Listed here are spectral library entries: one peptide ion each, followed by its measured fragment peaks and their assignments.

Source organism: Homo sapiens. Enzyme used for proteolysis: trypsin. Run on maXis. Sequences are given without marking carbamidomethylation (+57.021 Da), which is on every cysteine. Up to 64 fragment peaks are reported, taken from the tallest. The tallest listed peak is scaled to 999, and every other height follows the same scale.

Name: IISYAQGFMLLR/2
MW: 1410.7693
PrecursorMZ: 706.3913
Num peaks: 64
227.177 24 b2
296.198 23 b3-H2O
309.194 19
314.205 52 b3
364.186 32 int. ISY
366.248 23
370.245 19
431.264 41
434.905 32
435.213 54
449.272 19
460.258 23
471.273 47
485.260 19
499.737 20
503.283 20
507.229 42
521.314 21
526.309 29
532.330 69 y4
547.226 28
571.378 28
608.347 29
633.352 25
641.351 34
643.272 23
650.846 31
655.829 21
663.880 24
679.408 44 y5
680.395 84
693.292 28
732.337 24
736.419 332 y6
740.429 47
764.431 18
767.324 18
779.417 20
783.411 26
848.453 34
864.482 269 y7
899.404 58
905.483 25
935.513 294 y8
953.532 22
979.553 28
989.602 24
995.529 24
1000.482 27
1072.495 30
1082.564 30
1093.583 24
1097.550 22
1098.572 153 y9
1100.591 44
1168.599 41 y10-NH3
1185.613 999 y10
1266.672 27
1298.724 32
1300.680 22
1308.672 25
1314.780 18
1412.746 62
1416.812 45
Assignment confidence: high

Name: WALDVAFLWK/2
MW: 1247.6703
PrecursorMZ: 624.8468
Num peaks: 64
171.112 64
261.161 51
288.147 119
316.161 53 y2-NH3
320.171 50
324.185 55 y5-NH3^2
327.141 54
333.195 224 y2
334.162 47
343.179 52
354.203 111
370.185 57
384.556 60
415.196 47
417.218 52
423.195 56
431.268 50 int. VAFL
441.222 51
446.276 367 y3
459.249 117
468.224 68 b4-H2O
469.277 46
477.273 46
483.270 74
488.282 52
504.264 68
532.527 71
540.295 122
546.820 62
585.299 60 b5
589.354 111
593.342 421 y4
599.304 78
600.353 63
604.332 48
611.825 53
615.305 122
627.303 67
645.337 45
656.331 71 b6
661.332 55
664.384 999 y5
675.360 57
707.866 58
722.930 86
728.396 51
732.409 55
732.879 109
763.452 595 y6
779.902 139
791.405 97
924.487 58
937.532 147
949.527 642
1039.557 45
1060.572 77
1078.569 139
1079.570 237
1100.575 47
1115.616 68
1117.566 96
1135.598 47
1145.613 98
1231.661 144
Assignment confidence: fairly high

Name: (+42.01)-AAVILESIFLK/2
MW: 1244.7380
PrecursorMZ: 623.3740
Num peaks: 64
243.140 34
260.201 42 y2
284.163 291 b3
317.080 30
330.172 50
350.151 32
374.239 47
397.249 133 b4
399.261 32
406.745 36
407.269 159 y3
425.255 210 y7^2
426.230 35
443.266 33
466.680 88
477.234 40 int. ESIF
488.254 36
510.320 84 b5
511.234 44
516.263 37
520.359 143 y4
525.208 41
528.346 56
532.733 40
538.324 42
545.317 51
562.329 33
572.292 184
580.240 54
590.319 79
591.789 81
603.778 55
605.260 31
607.378 380 y5
610.255 45
613.196 29
613.368 42
614.396 51
617.684 76
625.290 28
628.405 27
643.339 40
675.380 28
701.322 45
703.398 38
705.412 29
716.301 47
736.426 414 y6
742.458 29
793.473 48
816.495 27
821.472 36 b8-H2O
830.514 27
831.496 135 y7-H2O
849.509 849 y7
858.258 29
902.468 42
928.559 39
962.589 999 y8
964.810 47
1062.675 37
1132.694 62 y10
1226.743 107
1246.686 155
Assignment confidence: high